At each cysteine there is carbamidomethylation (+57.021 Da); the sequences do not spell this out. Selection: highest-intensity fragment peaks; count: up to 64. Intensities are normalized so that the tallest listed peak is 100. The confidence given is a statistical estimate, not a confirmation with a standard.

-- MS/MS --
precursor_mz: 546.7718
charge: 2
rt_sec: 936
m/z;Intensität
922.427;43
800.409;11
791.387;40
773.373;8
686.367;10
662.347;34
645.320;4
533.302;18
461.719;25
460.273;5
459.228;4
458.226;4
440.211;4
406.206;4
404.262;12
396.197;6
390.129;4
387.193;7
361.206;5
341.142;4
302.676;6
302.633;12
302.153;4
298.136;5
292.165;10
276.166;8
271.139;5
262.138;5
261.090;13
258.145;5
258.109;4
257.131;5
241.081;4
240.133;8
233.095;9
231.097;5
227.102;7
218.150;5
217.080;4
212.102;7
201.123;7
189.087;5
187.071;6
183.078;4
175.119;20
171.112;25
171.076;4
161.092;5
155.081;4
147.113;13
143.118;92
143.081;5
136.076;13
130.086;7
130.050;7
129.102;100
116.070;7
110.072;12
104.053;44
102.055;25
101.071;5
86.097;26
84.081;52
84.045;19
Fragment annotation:
mz,ion
175.119,y1 +R
276.166,y2 +T
404.262,y3 +K
533.302,y4 +E
662.347,y5 +E
791.387,y6 +E
396.197,y6^2
922.427,y7 +M
461.719,y7^2
171.112,b2 +GI
302.153,b3 +M
645.320,y5-NH3
773.373,y6-H2O
387.193,y6-H2O^2
143.118,a2
233.095,internal-ME-CO
240.133,internal-EK-H2O
258.145,internal-EK
261.090,internal-ME
84.045,immonium E-H2O
84.081,immonium K-NH3
86.097,immonium L/I
102.055,immonium E
104.053,immonium M
Top candidate: GIMEEEKTR, probability 99%
PTMs: none
Calculated mass: 1091.5281 Da
Explained intensity: 61%
Bonds covered: 7 of 8
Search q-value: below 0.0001
Observed mass: 1091.529 Da

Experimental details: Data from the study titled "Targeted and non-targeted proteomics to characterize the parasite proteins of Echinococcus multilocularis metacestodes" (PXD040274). The sample comes from Echinococcus multilocularis. Recorded for this sample: material: metacestode vesicle tissue; method: nanoLC C18, Q Exactive, data-dependent label-free. Digested with trypsin. Fragmented using HCD.